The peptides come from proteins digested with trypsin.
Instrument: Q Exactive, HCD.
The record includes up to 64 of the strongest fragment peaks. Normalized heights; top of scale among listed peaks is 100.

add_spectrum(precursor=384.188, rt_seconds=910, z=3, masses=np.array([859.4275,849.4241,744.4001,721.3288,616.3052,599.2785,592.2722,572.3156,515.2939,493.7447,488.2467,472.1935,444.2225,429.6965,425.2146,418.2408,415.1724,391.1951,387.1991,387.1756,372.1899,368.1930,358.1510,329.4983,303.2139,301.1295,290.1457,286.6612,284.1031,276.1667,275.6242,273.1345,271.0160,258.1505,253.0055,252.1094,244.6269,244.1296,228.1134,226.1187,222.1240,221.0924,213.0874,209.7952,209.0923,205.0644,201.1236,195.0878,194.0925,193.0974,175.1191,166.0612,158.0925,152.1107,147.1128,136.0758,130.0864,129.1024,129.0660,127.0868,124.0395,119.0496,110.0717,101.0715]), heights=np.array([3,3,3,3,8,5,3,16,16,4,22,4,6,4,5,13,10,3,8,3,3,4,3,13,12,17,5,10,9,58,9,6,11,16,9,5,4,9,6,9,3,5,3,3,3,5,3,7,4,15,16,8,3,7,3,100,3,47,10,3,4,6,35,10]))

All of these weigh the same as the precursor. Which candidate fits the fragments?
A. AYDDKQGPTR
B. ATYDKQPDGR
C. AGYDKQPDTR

Selected: C, AGYDKQPDTR. Matching b and y ions: 3 for A, 3 for B and 9 for C.

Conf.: confident
Peak annotations: 175.1191 y1 | 276.1667 y2 | 391.1951 y3 | 488.2467 y4 | 244.6269 y4++ | 616.3052 y5 | 744.4001 y6 | 859.4275 y7 | 129.0660 b2 | 158.0925 y1-NH3 | 599.2785 y5-NH3 | 101.0715 a2 | 372.1899 DKQ internal | 136.0758 imm(Y)
Probable co-eluting peptide: YHGGYGPDRK [z=3] - 147.1128 y1 | 301.1295 b2 | 303.2139 y2 | 358.1510 b3 | 415.1724 b4 | 418.2408 y3 | 515.2939 y4 | 572.3156 y5 | 849.4241 y8